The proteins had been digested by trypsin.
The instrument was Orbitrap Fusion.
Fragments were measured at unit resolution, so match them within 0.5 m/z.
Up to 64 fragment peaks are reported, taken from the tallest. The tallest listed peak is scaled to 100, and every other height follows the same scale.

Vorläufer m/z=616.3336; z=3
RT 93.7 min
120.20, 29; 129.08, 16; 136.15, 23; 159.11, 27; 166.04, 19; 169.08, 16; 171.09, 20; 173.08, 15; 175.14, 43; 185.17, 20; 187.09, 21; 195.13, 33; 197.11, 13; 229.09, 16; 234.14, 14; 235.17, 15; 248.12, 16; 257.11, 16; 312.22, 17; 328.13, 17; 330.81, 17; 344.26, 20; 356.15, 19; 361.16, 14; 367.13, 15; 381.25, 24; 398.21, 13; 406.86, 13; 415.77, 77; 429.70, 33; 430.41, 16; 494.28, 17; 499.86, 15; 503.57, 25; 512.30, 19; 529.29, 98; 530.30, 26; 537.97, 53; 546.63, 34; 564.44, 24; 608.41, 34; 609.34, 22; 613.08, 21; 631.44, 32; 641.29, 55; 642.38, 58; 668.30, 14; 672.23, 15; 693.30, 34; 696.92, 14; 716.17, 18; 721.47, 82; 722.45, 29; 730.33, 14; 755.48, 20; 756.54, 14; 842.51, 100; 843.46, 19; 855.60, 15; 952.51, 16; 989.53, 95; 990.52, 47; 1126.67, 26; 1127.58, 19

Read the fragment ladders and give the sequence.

Precursor m/z 616.3336 at 3+ works out to 1845.979 Da neutral mass.

y ladder (C-terminus first), start = water + proton (19.018):
y1 175.14: +156.12 = R
y2 361.16: +186.02 = W
y4 529.29: +168.13 = a gap that may be A + P (this step gives no order)
y5 642.38: +113.09 = L/I
y6 755.48: +113.10 = L/I
y7 842.51: +87.03 = S
y8 989.53: +147.02 = F
y9 1126.67: +137.14 = H
From the end of the y ladder to the whole peptide (MH+): 720.32 = residues left unassigned

b series read N-terminus first; origin at a proton (1.007):
b2 195.13: +194.12 = a gap that may be G + H, or P + P (this step gives no order)
b3 381.25: +186.12 = W
b4 494.28: +113.03 = L/I
b5 608.41: +114.13 = N
b6 721.47: +113.06 = L/I

Partial sequence: <gap 194.12>WLNLHFSLL<gap 168.13>WR. Mass does not tell L from I, so L stands for either.

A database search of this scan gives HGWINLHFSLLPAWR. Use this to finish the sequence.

194.12: HG, 194.080 by calculation
168.13: PA, 168.090 by calculation
Total: 1845.979 Da calculated, 1845.979 Da from the precursor.

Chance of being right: 99%
Peak identities: 120.20 (immonium F); 159.11 (immonium W); 175.14 (y1); 195.13 (b2); 361.16 (y2); 381.25 (b3); 429.70 (b7^2); 494.28 (b4); 503.57 (b8^2); 512.30 (y4-17); 529.29 (y4); 530.30 (y4 M+1); 537.97 (b9-18^2); 546.63 (b9^2); 608.41 (b5); 642.38 (y5); 721.47 (b6); 722.45 (b6 M+1); 755.48 (y6); 842.51 (y7); 843.46 (y7 M+1); 855.60 (y14^2); 989.53 (y8); 990.52 (y8 M+1); 1126.67 (y9); 1127.58 (y9 M+1)